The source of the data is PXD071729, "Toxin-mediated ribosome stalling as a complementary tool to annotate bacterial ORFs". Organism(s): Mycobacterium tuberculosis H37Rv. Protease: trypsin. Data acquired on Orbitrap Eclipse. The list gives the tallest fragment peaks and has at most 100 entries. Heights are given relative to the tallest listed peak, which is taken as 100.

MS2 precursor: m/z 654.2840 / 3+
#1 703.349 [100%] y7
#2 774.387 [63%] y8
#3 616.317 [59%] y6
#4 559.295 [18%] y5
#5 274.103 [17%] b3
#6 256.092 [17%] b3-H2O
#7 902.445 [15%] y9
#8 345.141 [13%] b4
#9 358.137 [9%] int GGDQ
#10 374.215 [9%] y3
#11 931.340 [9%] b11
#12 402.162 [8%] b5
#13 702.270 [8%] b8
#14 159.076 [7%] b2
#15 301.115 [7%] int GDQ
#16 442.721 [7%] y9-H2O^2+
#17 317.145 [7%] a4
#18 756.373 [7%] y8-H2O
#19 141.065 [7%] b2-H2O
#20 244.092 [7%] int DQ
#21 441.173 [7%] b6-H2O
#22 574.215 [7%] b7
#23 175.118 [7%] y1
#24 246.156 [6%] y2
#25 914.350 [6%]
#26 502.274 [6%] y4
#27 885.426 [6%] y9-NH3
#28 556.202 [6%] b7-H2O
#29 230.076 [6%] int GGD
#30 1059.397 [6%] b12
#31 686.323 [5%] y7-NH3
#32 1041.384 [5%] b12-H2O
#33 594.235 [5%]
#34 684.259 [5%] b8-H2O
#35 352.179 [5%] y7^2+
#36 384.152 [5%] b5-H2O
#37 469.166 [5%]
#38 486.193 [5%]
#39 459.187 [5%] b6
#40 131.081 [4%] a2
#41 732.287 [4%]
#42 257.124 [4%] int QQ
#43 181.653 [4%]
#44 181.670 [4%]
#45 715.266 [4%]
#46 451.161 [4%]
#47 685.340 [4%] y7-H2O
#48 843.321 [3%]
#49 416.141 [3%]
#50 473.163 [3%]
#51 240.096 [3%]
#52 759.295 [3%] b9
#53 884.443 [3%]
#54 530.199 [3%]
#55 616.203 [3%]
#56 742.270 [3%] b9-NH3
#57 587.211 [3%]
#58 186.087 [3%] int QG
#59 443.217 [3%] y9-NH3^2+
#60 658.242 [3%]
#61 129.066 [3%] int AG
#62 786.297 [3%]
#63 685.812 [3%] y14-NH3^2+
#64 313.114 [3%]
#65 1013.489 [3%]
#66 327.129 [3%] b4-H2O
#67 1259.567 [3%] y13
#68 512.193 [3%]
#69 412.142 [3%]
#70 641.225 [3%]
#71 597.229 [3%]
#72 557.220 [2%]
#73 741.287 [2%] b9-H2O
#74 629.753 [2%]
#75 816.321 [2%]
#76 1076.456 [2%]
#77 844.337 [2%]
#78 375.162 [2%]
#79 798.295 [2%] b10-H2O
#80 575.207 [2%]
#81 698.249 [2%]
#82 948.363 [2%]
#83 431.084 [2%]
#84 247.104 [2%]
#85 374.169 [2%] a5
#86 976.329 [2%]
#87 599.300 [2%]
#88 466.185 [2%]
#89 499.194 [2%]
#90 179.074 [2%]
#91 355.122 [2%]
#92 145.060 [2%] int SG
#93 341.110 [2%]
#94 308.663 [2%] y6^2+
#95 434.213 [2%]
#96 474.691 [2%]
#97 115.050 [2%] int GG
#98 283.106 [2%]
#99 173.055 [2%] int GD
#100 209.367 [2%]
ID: GTDAGGDQGGDQQASGGQQAR
Probability correct: 99%
Formula: C73H117N29O35; Precursor error: +1.8 ppm; Cleavages seen: 18 of 20; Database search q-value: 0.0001; Neutral mass: 1959.830 Da